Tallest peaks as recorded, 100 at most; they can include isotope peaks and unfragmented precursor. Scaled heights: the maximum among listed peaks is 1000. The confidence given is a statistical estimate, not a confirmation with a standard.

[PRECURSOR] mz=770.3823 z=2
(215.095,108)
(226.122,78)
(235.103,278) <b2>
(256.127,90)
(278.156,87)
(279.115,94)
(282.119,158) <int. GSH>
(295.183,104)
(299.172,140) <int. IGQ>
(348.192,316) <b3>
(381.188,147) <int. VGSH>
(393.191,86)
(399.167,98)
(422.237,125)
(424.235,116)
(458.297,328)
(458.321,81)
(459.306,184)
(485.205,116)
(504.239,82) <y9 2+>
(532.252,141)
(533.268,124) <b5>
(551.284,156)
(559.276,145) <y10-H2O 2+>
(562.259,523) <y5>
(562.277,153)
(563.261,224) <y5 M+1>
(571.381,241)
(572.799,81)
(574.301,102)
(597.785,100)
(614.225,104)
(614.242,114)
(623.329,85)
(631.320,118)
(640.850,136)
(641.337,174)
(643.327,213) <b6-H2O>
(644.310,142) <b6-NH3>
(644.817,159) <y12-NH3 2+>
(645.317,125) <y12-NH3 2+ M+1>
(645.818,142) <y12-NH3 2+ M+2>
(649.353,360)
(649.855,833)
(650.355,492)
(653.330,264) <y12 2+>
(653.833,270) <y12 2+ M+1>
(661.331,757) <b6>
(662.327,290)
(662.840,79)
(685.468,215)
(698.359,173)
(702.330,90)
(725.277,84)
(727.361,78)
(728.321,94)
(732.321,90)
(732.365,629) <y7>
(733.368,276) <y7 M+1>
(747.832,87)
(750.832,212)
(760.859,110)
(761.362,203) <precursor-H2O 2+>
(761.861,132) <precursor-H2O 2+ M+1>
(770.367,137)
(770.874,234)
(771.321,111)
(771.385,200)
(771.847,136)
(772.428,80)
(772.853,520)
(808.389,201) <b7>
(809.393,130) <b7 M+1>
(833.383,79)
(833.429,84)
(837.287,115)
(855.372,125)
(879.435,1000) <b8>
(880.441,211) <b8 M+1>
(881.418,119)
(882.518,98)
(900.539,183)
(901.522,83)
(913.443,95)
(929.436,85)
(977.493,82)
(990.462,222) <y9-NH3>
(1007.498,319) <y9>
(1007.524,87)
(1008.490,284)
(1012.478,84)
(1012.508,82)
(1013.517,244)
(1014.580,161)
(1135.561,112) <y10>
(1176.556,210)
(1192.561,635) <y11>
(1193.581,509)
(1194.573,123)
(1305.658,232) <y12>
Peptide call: SFIGQQFAVGSHVY
Certainty: 0.99
Mods: none; Formula: C72H102N18O20; Backbone bonds with an ion: 8 of 13; Organism: Homo sapiens; Measured neutral mass: 1538.750 Da

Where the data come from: Origin (species): Homo sapiens. Sample details: material: esophagogastric junction tissue. Digestion was done with trypsin. Instrument = autoflex.